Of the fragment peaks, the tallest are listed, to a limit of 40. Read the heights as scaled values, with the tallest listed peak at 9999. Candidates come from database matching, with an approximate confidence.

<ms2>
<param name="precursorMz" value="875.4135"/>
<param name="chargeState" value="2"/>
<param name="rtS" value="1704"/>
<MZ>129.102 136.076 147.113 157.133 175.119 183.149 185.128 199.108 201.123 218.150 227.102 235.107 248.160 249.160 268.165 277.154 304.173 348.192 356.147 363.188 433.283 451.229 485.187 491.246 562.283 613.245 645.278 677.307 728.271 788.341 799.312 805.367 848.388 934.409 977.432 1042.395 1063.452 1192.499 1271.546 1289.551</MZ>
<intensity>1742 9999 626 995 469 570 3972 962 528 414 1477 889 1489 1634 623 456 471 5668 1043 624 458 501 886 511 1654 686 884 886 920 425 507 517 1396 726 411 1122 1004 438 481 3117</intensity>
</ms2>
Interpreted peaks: 147.113 -> y1, 248.160 -> y2, 363.188 -> y3, 491.246 -> y4, 562.283 -> y5, 677.307 -> y6, 805.367 -> y7, 934.409 -> y8, 1063.452 -> y9, 1192.499 -> y10, 1289.551 -> y11, 645.278 -> y11(2+), 185.128 -> b2, 348.192 -> b3, 129.102 -> y1-H2O, 788.341 -> y7-NH3, 1271.546 -> y11-H2O, 157.133 -> a2, 199.108 -> internal-PE-CO, 227.102 -> internal-PE, 235.107 -> internal-AY, 249.160 -> internal-YL-CO, 277.154 -> internal-YL, 356.147 -> internal-PEE, 485.187 -> internal-PEEE, 613.245 -> internal-PEEEQ, 728.271 -> internal-PEEEQD, 136.076 -> imm(Y)
Interpretation: IAYLPEEEQDAQDTK 0.99
Modifications: none | Chemical formula: C75H116N18O30 | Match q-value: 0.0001 | Protein match: 3-oxoacyl-reductase (AA0117_g5586, A0A177DG65) | Measured neutral mass: 1748.812 Da | Termini: one end was not made by the enzyme | Order taken from the database: I1-A2

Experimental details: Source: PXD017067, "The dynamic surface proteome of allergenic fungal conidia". Experimental condition: organism: Alternaria alternata; material: resting conidia. Cleavage enzyme: trypsin. Acquisition instrument: Q Exactive.